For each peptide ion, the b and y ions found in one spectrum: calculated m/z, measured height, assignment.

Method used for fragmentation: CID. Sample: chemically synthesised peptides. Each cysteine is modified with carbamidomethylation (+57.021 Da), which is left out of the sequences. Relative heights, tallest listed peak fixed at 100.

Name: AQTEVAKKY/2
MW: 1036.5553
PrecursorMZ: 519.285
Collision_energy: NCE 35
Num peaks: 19
182.081 15 y1
200.103 1 b2
255.158 1 y4++
301.151 1 b3
310.176 17 y2
369.213 1 y6++
419.737 21 y7++
428.748 100 b8++
430.193 1 b4
438.271 59 y3
483.766 2 y8++
509.308 2 y4
529.262 1 b5
600.299 1 b6
608.377 1 y5
728.394 20 b7
737.419 1 y6
838.467 29 y7
856.489 25 b8

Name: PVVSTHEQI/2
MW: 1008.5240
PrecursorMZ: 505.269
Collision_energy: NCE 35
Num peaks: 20
197.128 33 b2
260.160 3 y2
296.197 12 b3
311.171 1 b6++
314.158 1 y5++
375.693 3 b7++
383.229 3 b4
389.203 2 y3
407.209 2 y7++
439.722 100 b8++
456.743 1 y8++
484.277 1 b5
526.262 5 y4
621.336 7 b6
627.310 6 y5
714.342 34 y6
750.378 12 b7
813.410 90 y7
878.437 7 b8
912.479 6 y8

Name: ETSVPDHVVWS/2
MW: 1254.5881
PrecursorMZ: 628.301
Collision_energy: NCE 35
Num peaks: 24
231.098 2 b2
292.129 45 y2
314.166 1 y5++
318.130 2 b3
391.198 2 y3
417.198 6 b4
420.206 3 y7++
433.206 1 b8++
469.740 1 y8++
482.740 3 b9++
490.266 2 y4
513.256 2 y9++
514.251 3 b5
563.780 2 y10++
575.780 43 b10++
742.352 1 y6
766.337 1 b7
839.405 86 y7
865.405 6 b8
938.473 3 y8
964.473 100 b9
1025.505 9 y9
1126.553 1 y10
1150.553 2 b10

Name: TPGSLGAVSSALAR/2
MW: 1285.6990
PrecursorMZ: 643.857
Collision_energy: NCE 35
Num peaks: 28
199.108 3 b2
246.156 3 y2
256.129 3 b3
343.161 8 b4
352.208 1 y7++
359.240 8 y3
416.238 2 y9++
430.277 5 y4
456.245 14 b5
513.267 7 b6
516.296 8 y11++
517.309 17 y5
584.304 18 b7
593.333 32 y13++
604.341 56 y6
683.372 13 b8
703.410 40 y7
770.404 6 b9
774.447 19 y8
831.468 100 y9
857.436 4 b10
928.473 4 b11
944.552 27 y10
1031.584 8 y11
1041.557 3 b12
1088.606 15 y12
1112.595 5 b13
1185.659 1 y13

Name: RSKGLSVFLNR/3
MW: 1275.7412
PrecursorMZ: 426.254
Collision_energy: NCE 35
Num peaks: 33
145.085 1 y2++
175.119 5 y1
186.621 1 b3++
215.132 1 b4++
244.140 2 b2
271.674 13 b5++
275.161 10 y4++
289.162 15 y2
315.190 5 b6++
324.695 3 y5++
364.724 13 b7++
368.211 2 y6++
372.235 13 b3
402.246 45 y3
424.753 1 y7++
429.257 3 b4
438.259 2 b8++
453.264 1 y8++
494.801 2 b9++
517.311 2 y9++
542.341 16 b5
549.314 100 y4
560.827 4 y10++
629.373 4 b6
648.383 16 y5
728.441 5 b7
735.415 10 y6
848.499 1 y7
875.510 1 b8
905.520 1 y8
988.594 1 b9
1102.637 1 b10
1120.647 1 y10

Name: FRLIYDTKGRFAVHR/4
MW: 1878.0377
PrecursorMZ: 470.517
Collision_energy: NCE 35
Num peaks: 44
137.754 1 y3+++
175.119 3 y1
206.127 1 y3++
209.134 1 b3++
304.177 1 b2
312.178 1 y2
315.180 1 y5++
324.195 2 y8+++
347.208 1 b5++
357.877 100 y9+++
365.538 1 b9+++
393.230 1 y6++
396.220 2 y10+++
404.721 1 b6++
411.246 1 y3
417.261 1 b3
417.572 1 b10+++
421.741 20 y7++
450.574 7 y11+++
455.245 3 b7++
482.283 1 y4
485.788 6 y8++
488.269 1 y12+++
519.293 1 b8++
523.296 1 b13+++
525.963 2 y13+++
530.345 5 b4
536.312 6 y9++
547.803 1 b9++
568.983 9 b14+++
577.997 1 y14+++
593.826 6 y10++
625.854 1 b10++
629.352 1 y5
675.357 3 y11++
693.408 1 b5
699.388 1 b11++
734.907 1 b12++
784.441 1 b13++
785.453 1 y6
808.435 28 b6
866.492 1 y14++
909.483 1 b7
1037.578 1 b8

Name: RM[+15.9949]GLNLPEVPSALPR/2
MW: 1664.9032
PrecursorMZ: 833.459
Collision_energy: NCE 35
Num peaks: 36
272.172 21 y2
304.144 2 b2
361.165 1 b3
370.227 1 y7++
385.256 6 y3
456.293 2 y4
464.239 3 b8++
474.249 3 b4
483.274 1 y9++
513.774 3 b9++
543.325 2 y5
562.300 3 b10++
588.292 6 b5
640.378 15 y6
641.335 3 b12++
653.380 3 y12++
697.877 7 b13++
701.376 20 b6
739.446 100 y7
746.403 8 b14++
755.408 3 y14++
798.429 9 b7
868.489 2 y8
927.472 48 b8
965.541 27 y9
1026.540 20 b9
1078.625 9 y10
1123.593 3 b10
1192.668 5 y11
1210.625 2 b11
1281.662 3 b12
1305.753 2 y12
1362.774 9 y13
1394.746 44 b13
1491.799 3 b14
1509.809 9 y14

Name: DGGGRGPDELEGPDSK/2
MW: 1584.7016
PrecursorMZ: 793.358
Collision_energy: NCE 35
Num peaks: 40
230.077 1 b3
234.145 7 y2
287.099 1 b4
349.172 1 y3
421.175 1 b9++
437.711 1 y8++
443.200 3 b5
446.225 5 y4
477.717 1 b10++
495.225 1 y9++
500.221 1 b6
503.246 28 y5
542.239 1 b11++
543.751 1 y10++
572.262 1 y11++
597.274 7 b7
619.276 2 b13++
632.289 5 y6
650.312 2 y12++
676.789 1 b14++
678.823 3 y13++
707.334 4 y14++
712.301 35 b8
720.305 2 b15++
735.845 100 y15++
745.373 8 y7
841.344 11 b9
874.415 23 y8
954.428 12 b10
989.442 1 y9
1083.470 41 b11
1086.495 3 y10
1140.492 12 b12
1143.516 6 y11
1237.544 9 b13
1299.618 1 y12
1352.571 41 b14
1356.639 1 y13
1413.661 1 y14
1439.603 4 b15

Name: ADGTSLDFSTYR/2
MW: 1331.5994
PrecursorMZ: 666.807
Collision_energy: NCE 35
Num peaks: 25
187.071 1 b2
244.093 2 b3
338.182 10 y2
345.140 8 b4
432.173 4 b5
439.230 18 y3
451.224 1 y7++
494.740 2 y8++
526.262 43 y4
545.257 18 b6
545.264 18 y9++
573.775 27 y10++
631.288 6 y11++
660.284 1 b7
673.330 40 y5
788.357 100 y6
807.352 12 b8
894.384 6 b9
901.441 44 y7
988.473 62 y8
995.432 3 b10
1089.521 5 y9
1146.543 7 y10
1158.495 3 b11
1261.570 1 y11